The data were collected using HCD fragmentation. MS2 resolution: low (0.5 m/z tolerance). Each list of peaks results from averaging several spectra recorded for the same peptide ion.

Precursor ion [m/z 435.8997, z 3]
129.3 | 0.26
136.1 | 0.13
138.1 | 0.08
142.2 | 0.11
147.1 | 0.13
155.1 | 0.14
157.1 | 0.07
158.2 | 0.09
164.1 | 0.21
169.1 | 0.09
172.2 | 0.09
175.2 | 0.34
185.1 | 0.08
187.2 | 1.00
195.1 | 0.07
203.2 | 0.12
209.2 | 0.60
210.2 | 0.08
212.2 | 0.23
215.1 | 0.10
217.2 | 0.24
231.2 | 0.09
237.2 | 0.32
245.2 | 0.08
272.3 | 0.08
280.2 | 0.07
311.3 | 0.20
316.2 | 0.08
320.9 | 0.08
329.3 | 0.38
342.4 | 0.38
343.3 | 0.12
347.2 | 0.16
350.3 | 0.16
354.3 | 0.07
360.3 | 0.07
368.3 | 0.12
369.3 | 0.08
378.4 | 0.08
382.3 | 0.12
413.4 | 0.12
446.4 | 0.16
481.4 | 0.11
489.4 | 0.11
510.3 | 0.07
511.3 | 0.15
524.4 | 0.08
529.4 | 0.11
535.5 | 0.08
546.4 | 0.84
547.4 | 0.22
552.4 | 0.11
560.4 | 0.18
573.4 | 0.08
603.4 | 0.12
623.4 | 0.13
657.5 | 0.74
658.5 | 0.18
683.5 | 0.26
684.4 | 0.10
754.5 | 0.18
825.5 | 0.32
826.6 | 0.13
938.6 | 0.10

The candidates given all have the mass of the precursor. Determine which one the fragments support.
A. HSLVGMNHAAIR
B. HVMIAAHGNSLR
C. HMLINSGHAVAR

Best fit: B

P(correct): 99%
Explained peaks:
546.4  y(5)
209.2  a(2)
342.4  y(6) 2+
175.2  y(1)
237.2  b(2)
825.5  y(8)
683.5  y(6)
547.4  y(5) isotope
754.5  y(7)
350.3  b(3)-H2O
826.6  y(8) isotope
623.4  b(6)
413.4  y(8) 2+
368.3  b(3)
489.4  y(4)
481.4  b(4)
529.4  y(5)-NH3
552.4  b(5)
684.4  y(6) isotope
938.6  y(9)
158.2  y(1)-NH3
524.4  a(5)
535.5  y(10) 2+
157.1  y(1)-H2O